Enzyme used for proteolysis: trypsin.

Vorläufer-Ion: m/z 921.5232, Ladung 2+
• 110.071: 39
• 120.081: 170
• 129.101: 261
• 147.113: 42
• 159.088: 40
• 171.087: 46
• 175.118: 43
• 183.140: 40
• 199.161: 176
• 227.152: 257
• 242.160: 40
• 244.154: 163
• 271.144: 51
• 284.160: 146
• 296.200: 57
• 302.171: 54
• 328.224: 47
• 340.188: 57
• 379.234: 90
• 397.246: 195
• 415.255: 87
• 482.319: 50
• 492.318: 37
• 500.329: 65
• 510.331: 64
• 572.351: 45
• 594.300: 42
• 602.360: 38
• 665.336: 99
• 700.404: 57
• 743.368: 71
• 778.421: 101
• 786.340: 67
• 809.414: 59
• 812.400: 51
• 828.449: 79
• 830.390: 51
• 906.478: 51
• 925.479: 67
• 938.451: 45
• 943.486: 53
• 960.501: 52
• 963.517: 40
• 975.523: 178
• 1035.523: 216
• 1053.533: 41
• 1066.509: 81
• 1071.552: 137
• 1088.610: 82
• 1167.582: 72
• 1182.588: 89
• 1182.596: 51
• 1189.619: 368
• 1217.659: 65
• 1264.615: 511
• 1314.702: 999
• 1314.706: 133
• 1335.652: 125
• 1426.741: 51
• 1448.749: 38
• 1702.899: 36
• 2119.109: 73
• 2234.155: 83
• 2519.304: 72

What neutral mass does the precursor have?
Using (m/z − 1.00728) × 2, the mass is 1841.032 Da.

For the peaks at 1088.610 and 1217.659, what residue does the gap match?
Delta = 129.049; match: glutamate (E) (residue mass 129.043).

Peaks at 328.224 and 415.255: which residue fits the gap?
The residue matching the gap of 87.031 is serine (S), residue mass 87.032.

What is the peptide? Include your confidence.
LLTSLPEIFQQSIQPK
Match probability: 99%
Close rivals: none close

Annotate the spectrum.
[(120.081, "immonium F"), (129.101, "y1-H2O"), (147.113, "y1"), (328.224, "b3"), (397.246, "b4-H2O"), (415.255, "b4"), (510.331, "b5-H2O"), (572.351, "y5"), (700.404, "y6"), (828.449, "y7"), (975.523, "y8"), (1088.610, "y9"), (1217.659, "y10"), (1314.706, "y11")]

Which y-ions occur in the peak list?
y1, y5, y6, y7, y8, y9, y10 and y11.

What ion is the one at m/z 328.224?
The peak at m/z 328.224 is assigned to b3, which represents the first 3 residues (LLT), charge 1+.

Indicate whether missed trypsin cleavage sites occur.
Zero missed sites.

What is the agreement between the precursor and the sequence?
We calculate m/z 921.5222, so the error is +1.1 ppm.